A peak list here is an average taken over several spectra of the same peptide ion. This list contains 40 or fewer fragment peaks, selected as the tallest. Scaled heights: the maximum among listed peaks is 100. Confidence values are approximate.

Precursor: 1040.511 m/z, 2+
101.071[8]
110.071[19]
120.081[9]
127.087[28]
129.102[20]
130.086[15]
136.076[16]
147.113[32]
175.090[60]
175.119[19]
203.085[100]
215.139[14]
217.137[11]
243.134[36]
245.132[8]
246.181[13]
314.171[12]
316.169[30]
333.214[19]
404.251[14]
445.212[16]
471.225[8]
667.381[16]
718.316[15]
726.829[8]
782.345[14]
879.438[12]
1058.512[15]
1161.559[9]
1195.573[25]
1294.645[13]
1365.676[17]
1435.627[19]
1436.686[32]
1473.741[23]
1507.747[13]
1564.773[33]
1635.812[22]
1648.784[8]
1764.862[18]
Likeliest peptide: AMIEAGAAAVHFEDQLASVK with a sodium ion in place of a proton (+21.982 Da) (unlocalised)
Reliability: very strong, 99%
Lower-ranked matches: -
Taxon: Escherichia coli
Ions assigned: 147.113 = y1 +K; 246.181 = y2 +V; 333.214 = y3 +S; 404.251 = y4 +A; 1058.512 = y9; 1195.573 = y10 +H; 1294.645 = y11 +V; 1365.676 = y12 +A; 1507.747 = y14 +AA; 1564.773 = y15 +G; 1635.812 = y16 +A; 1764.862 = y17 +E; 203.085 = b2 +AM; 316.169 = b3 +I; 445.212 = b4 +E; 1435.627 = b14; 718.316 = b14 2+; 782.345 = b15 2+ +Q; 129.102 = y1-H2O; 130.086 = y1-NH3; 175.090 = a2; 215.139 = internal IE-CO; 217.137 = internal MI-CO; 243.134 = internal IE; 245.132 = internal MI; 314.171 = internal IEA; 101.071 = imm Q; 110.071 = imm H; 120.081 = imm F

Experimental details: The sample comes from Escherichia coli. MS/MS fragmentation: HCD.